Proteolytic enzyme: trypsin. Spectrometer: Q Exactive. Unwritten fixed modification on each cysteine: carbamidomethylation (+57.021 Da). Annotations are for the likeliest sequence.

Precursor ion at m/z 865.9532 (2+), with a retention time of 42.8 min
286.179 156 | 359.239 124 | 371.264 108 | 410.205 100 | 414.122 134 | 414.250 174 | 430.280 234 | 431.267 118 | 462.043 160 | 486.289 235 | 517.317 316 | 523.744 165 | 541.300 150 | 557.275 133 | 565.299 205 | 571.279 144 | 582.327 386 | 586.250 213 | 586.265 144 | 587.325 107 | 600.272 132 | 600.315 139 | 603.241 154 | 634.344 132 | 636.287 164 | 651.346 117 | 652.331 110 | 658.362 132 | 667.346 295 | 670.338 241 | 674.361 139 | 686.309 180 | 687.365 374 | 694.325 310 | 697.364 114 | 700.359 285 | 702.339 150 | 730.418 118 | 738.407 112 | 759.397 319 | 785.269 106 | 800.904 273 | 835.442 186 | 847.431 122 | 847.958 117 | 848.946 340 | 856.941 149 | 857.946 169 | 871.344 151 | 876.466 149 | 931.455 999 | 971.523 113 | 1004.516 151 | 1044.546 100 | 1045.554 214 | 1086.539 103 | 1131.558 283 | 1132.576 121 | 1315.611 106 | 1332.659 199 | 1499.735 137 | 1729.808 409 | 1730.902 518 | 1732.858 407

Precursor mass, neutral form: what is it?
With 1.00728 as the proton mass, (m/z − 1.00728) × 2 = 1729.892 Da.

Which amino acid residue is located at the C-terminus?
R, arginine.

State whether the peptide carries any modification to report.
No, none.

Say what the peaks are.
* 359.24 = y3 +LAR
* 430.28 = y4 +A
* 517.32 = y5 +S
* 931.46 = y10
* 1044.55 = y11 +L
* 1131.56 = y12 +S
* 1332.66 = y14 +SN
* 702.34 = y15 2+ +A
* 486.29 = b5
* 687.37 = b7 +NS
* 971.52 = b10 +LGN
* 1086.54 = b11 +D
* 557.28 = y12-H2O 2+
* 1315.61 = y14-NH3
* 1499.74 = y16-NH3
* 800.90 = y17-NH3 2+
* 582.33 = b6-H2O
* 670.34 = b7-NH3
* 856.94 = precursor-H2O 2+
* 1730.90 = precursor

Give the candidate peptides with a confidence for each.
LTLASNSLGNDGASALAR - 99%

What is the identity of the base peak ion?
That peak, m/z 931.455, is y10: the last 10 residues (GNDGASALAR), charge 1+.